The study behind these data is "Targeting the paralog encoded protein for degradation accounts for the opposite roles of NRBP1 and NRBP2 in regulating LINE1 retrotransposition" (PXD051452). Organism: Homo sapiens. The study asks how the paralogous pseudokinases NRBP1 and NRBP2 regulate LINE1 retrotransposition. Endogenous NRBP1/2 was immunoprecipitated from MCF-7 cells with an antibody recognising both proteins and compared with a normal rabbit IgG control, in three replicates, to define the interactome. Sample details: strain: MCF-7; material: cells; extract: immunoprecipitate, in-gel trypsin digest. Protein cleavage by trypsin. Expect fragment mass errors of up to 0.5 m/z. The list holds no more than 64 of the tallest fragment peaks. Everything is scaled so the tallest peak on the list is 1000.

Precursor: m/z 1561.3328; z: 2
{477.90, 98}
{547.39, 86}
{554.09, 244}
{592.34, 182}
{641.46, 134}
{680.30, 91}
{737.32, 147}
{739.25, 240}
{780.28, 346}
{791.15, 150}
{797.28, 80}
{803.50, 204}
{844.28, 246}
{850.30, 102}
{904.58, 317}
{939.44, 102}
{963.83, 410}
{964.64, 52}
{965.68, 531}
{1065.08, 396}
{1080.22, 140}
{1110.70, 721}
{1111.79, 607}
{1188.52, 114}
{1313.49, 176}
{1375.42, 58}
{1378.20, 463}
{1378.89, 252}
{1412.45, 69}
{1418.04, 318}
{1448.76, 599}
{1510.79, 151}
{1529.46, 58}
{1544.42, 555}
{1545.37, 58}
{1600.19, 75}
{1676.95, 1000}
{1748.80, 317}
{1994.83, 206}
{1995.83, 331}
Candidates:
- [Carbamidomethyl]-DPVAPTVLIFPPAADQVATGTVTIVC[Carbamidomethyl]VANK 15%
- D[Carbamidomethyl]PVAPTVLIFPPAADQVATGTVTIVC[Carbamidomethyl]VANK 15%
Localization is not certain.
Observed mass: 3120.651 Da
Ion assignments for the leading candidate: 737.32: b7+, 803.50: y7+, 904.58: y8+, 1080.22: y21++, 1110.70: b10+, 1111.79: b10+ 13C, 1418.04: y28-H2O++